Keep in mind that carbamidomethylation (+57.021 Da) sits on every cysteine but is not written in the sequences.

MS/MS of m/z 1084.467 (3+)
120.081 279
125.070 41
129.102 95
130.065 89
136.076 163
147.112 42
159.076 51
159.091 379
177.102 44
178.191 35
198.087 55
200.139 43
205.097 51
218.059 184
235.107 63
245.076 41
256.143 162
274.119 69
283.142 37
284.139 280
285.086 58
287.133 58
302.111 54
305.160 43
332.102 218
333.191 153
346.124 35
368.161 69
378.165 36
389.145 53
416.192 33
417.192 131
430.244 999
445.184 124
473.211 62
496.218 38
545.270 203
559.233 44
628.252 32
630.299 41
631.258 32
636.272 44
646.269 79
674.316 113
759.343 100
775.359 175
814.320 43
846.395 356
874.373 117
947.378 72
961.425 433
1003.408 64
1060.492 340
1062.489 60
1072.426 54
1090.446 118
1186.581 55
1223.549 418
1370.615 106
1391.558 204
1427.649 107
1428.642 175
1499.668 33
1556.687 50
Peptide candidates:
* GCNIKGEDESWDFGTGAGFYVDATEDPWK, 99%
Chemical formula: C144H199N35O50S | Share of listed intensity explained: 86% | Bonds covered: 21 of 28 | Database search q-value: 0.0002 | Order not shown by the fragments: G1-C2, K5-G6, W11-D12, F13-A17
Assigned peaks: 120.081 = Imm-F | 129.102 = y1-H2O | 136.076 = Imm-Y | 147.112 = y1 | 159.076 = internal-GT | 159.091 = Imm-W | 177.102 = internal-FG-CO | 205.097 = internal-FG | 218.059 = b2 | 245.076 = internal-ED | 256.143 = internal-PW-CO | 274.119 = internal-SW | 284.139 = internal-PW | 287.133 = internal-GTGA | 302.111 = internal-WD | 332.102 = b3 | 333.191 = y2 | 346.124 = internal-TED | 368.161 = internal-GFY | 378.165 = internal-YVD | 389.145 = internal-SWD | 417.192 = a4 | 430.244 = y3 | 445.184 = b4 | 545.270 = y4 | 630.299 = b6 | 674.316 = y5 | 759.343 = b7 | 775.359 = y6 | 846.395 = y7 | 874.373 = b8 | 961.425 = y8 | 1003.408 = b9 | 1060.492 = y9 | 1072.426 = b10-H2O | 1090.446 = b10 | 1223.549 = y10 | 1370.615 = y11 | 1391.558 = b12 | 1427.649 = y12 | 1428.642 = y12 M+1

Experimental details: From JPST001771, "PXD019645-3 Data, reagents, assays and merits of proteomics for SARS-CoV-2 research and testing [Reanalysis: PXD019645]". Recorded for this sample: material: cells. Peptides were produced with trypsin as the protease. The instrument was Orbitrap Fusion Lumos.